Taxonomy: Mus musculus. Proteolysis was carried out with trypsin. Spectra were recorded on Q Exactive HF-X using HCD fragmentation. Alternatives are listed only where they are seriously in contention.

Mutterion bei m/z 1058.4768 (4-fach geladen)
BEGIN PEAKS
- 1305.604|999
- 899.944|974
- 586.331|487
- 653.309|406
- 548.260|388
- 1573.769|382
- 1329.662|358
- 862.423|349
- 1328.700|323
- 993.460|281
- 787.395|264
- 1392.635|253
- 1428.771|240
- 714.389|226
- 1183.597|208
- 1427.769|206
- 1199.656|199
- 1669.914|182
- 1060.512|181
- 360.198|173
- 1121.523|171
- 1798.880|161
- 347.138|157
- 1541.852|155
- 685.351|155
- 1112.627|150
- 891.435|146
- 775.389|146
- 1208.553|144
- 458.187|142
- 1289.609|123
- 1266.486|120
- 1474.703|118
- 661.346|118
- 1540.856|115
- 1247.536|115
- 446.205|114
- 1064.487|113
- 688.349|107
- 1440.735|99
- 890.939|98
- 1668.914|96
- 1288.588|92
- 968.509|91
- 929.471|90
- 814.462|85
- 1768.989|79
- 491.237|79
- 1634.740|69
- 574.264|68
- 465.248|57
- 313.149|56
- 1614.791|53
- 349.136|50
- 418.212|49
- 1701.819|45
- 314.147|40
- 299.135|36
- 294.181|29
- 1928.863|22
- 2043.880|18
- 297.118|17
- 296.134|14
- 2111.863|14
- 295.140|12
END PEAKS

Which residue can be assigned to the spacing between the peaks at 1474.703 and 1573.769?
The gap equals 99.066 and corresponds to valine (V), which has a residue mass of 99.068.

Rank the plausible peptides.
KVPGSSEPFMTQGQVPNSGMQDMYNQSPSGAMSNLGMGQR (99%)

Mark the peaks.
360.198: y3, 491.237: y4, 548.260: y5, 661.346: y6, 775.389: y7, 862.423: y8, 993.460: y9, 1064.487: y10, 1121.523: y11, 1208.553: y12, 1305.604: y13, 653.309: y13++, 1392.635: y14, 1634.740: y16, 1928.863: y18, 2043.880: y19, 685.351: b7, 929.471: b9, 1060.512: b10, 1289.609: b12, 1474.703: b14, 1573.769: b15, 787.395: b15++, 1288.588: y13-NH3, 295.140: internal-QSP-H2O, 299.135: internal-PNS, 313.149: internal-QSP, 314.147: internal-QGQ, 347.138: internal-SGAM, 446.205: internal-MSNL, 458.187: internal-PGSSE
Likely also present: FGIPSSSSGLSQTLTSTGNFK, 2+, precursor 1058.53. Ions: 294.181: y2, 465.248: y4, 968.509: y9, 1183.597: y11, 1440.735: y14, 1614.791: y16, 1798.880: y18